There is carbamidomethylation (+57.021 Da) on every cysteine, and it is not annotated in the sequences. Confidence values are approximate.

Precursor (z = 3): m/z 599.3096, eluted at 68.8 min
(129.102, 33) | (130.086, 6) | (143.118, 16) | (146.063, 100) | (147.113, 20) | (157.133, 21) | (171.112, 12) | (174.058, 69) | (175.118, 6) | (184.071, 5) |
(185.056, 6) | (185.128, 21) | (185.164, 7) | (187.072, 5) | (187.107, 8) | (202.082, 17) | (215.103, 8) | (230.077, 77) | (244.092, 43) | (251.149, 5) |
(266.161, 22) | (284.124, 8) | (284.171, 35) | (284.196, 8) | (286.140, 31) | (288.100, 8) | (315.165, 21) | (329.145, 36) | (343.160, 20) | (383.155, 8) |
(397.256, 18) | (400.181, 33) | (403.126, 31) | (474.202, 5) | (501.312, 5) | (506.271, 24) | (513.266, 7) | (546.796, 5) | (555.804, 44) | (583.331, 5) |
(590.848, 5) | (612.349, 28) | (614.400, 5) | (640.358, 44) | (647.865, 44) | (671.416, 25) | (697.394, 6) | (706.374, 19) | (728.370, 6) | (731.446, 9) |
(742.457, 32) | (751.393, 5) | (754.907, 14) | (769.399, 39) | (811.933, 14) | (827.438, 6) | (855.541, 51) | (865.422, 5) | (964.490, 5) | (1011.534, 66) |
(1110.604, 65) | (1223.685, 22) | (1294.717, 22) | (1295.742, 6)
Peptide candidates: {"(ac)-MNDVAIVK(gg)EGWLHK": 0.99}
Formula: C80H126N22O23S
Monoisotopic mass: 1794.9087 Da
Matched intensity: 77%
Cleavages seen: 13 of 13
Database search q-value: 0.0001
Fragment ions: {"y(1)-H2O+": 129.10, "y(1)-NH3+": 130.09, "int. VA-CO": 143.12, "a(1)+": 146.06, "y(1)+": 147.11, "int. AI-CO": 157.13, "int. VA": 171.11, "b(1)+": 174.06, "int. AI": 185.13, "int. DV-CO": 187.11, "int. ND-CO": 202.08, "int. DV": 215.10, "int. ND": 230.08, "int. LH": 251.15, "y(2)-H2O+": 266.16, "y(2)+": 284.17, "int. VAI": 284.20, "int. DVA": 286.14, "b(2)+": 288.10, "int. NDV": 329.15, "y(3)+": 397.26, "int. NDVA": 400.18, "b(3)+": 403.13, "y(7)++": 506.27, "y(8)-H2O++": 546.80, "y(8)++": 555.80, "y(4)+": 583.33, "y(9)++": 612.35, "y(5)+": 640.36, "y(10)++": 647.87, "y(11)++": 697.39, "y(6)-H2O+": 751.39, "y(12)++": 754.91, "y(6)+": 769.40, "y(13)++": 811.93, "y(7)+": 1011.53, "y(8)+": 1110.60, "y(9)+": 1223.69, "y(10)+": 1294.72}
Another precursor seems to contribute: DAGVIAGLNVLR, charge 2, m/z 599.35; its peaks: y(1)+ 175.12, b(2)+ 187.07, b(3)+ 244.09, b(4)+ 343.16, y(4)+ 501.31, y(5)+ 614.40, y(6)+ 671.42, y(7)+ 742.46, y(8)+ 855.54

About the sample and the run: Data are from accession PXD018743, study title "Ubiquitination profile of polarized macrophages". The sample comes from Mus musculus. The digestion used trypsin. Peptides were fragmented with HCD and the spectra were recorded on Q Exactive.